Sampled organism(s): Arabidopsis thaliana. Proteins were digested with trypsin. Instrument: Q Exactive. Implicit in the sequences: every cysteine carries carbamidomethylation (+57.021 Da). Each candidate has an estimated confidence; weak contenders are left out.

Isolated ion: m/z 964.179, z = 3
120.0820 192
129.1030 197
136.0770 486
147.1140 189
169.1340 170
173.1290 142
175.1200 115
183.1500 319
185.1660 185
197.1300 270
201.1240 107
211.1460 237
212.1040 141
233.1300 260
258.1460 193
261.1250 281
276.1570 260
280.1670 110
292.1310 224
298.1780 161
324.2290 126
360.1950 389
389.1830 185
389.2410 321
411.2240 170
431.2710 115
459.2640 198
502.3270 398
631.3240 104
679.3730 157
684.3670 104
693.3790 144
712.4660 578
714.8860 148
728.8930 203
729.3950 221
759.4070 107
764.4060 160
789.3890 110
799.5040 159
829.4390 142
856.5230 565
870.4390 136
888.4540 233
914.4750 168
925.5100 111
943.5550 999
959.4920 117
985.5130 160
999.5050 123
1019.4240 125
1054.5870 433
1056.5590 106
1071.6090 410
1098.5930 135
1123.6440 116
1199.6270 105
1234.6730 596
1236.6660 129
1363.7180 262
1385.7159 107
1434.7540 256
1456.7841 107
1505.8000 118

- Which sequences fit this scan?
  1. VPYVGDKEPLSSLAAEYQSGSPILLEK | 0.99

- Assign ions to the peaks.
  {"943.5550": "y9", "1234.6730": "y11", "712.4660": "y6", "856.5230": "y8", "136.0770": "immonium Y", "1054.5870": "y10-NH3", "1071.6090": "y10", "502.3270": "y4", "360.1950": "b3", "389.2410": "y3", "183.1500": "int(PL-CO)", "261.1250": "int(PY)", "197.1300": "b2", "1363.7180": "y12", "233.1300": "int(PY-CO)", "276.1570": "y2", "1434.7540": "y13", "211.1460": "int(PL)", "888.4540": "b8", "292.1310": "int(YQ)", "729.3950": "b14 2+ isotope", "728.8930": "b14 2+", "459.2640": "b4", "129.1030": "y1-H2O", "258.1460": "y2-H2O", "147.1140": "y1", "169.1340": "a2", "298.1780": "int(PLS)", "764.4060": "b15 2+", "985.5130": "b9", "799.5040": "y7", "693.3790": "b13 2+", "173.1290": "int(LS-CO)", "870.4390": "b8-H2O", "1098.5930": "b10", "324.2290": "int(PIL)", "1505.8000": "y14", "431.2710": "a4", "280.1670": "int(PLS-H2O)", "759.4070": "b7", "1456.7841": "b14", "201.1240": "int(LS)", "684.3670": "b13-H2O 2+"}